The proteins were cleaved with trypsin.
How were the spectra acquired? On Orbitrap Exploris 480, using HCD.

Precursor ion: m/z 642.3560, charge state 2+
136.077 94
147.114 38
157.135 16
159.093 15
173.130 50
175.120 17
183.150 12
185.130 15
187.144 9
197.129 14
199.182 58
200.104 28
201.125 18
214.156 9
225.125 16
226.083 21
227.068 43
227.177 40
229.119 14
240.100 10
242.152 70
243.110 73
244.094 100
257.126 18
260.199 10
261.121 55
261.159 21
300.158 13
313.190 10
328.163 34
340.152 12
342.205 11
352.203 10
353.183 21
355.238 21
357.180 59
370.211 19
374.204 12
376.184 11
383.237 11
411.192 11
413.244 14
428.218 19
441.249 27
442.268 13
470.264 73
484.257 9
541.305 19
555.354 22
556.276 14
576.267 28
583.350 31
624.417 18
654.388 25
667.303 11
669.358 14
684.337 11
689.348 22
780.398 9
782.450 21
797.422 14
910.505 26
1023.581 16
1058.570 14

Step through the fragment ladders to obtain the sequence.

With m/z 642.3560 and charge 2+, the precursor has a neutral mass of 1282.697 Da.

b ladder as read from the N-terminus, with a proton (1.007) as the base:
b2 227.177: +226.170 = tentatively L/I + L/I
b3 355.238: +128.061 = Q
b4 470.264: +115.026 = D
b5 583.350: +113.086 = L/I
b6 654.388: +71.038 = A
b7 782.450: +128.062 = Q
b8 910.505: +128.055 = Q
b9 1023.581: +113.076 = L/I
Going from the last b ion to the whole peptide (MH+ minus water): 242.11 = a gap, perhaps E + L/I, or N + Q

Together the steps give [gap 226.170]QDLAQQL[gap 242.11], with each open stretch written as its mass. L is written for L/I.

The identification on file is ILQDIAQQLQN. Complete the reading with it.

- IL: calculated 226.168, observed 226.170
- QN: calculated 242.102, observed 242.11
Total: 1282.688 Da calculated, 1282.697 Da from the precursor.

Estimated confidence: near certain, 99%
Assignments: y2 = 261.121 | y3 = 374.204 | b2 = 227.177 | b3 = 355.238 | b4 = 470.264 | b5 = 583.350 | b6 = 654.388 | b7 = 782.450 | b8 = 910.505 | b9 = 1023.581 | y2-H2O = 243.110 | y2-NH3 = 244.094 | y3-NH3 = 357.180 | y4-H2O = 484.257 | y6-NH3 = 684.337 | y7-NH3 = 797.422 | a2 = 199.182 | a4 = 442.268 | a5 = 555.354 | int(DIA) = 300.158 | int(IAQ) = 313.190 | int(AQQ) = 328.163 | int(QQL) = 370.211 | int(QDIA) = 428.218 | int(IAQQ) = 441.249